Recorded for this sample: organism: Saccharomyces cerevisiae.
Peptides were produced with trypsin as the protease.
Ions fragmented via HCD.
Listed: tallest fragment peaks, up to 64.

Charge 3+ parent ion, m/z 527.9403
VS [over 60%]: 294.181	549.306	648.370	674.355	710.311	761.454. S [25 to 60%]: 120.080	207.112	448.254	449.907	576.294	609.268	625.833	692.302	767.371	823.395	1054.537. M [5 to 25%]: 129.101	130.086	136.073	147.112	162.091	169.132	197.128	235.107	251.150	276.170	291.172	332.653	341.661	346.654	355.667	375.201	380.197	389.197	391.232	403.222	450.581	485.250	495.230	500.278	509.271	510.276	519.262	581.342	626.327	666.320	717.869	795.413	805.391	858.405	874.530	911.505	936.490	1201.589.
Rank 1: FSPVIRDPNFDFK, 0.99
Modifications: none
Theoretical neutral mass: 1580.7987 Da
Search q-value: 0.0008
Order not fixed by the main ion series: I5-D7, P8-D11
Ion assignments:
y1 147.112
y2 294.181
y6 767.371
y9++ 576.294
y10++ 625.833
y11++ 674.355
y11+++ 449.907
y12++ 717.869
b2 235.107
y1-H2O 129.101
y1-NH3 130.086
y2-H2O 276.170
a2 207.112
internal PVIRD 581.342
Imm-F 120.080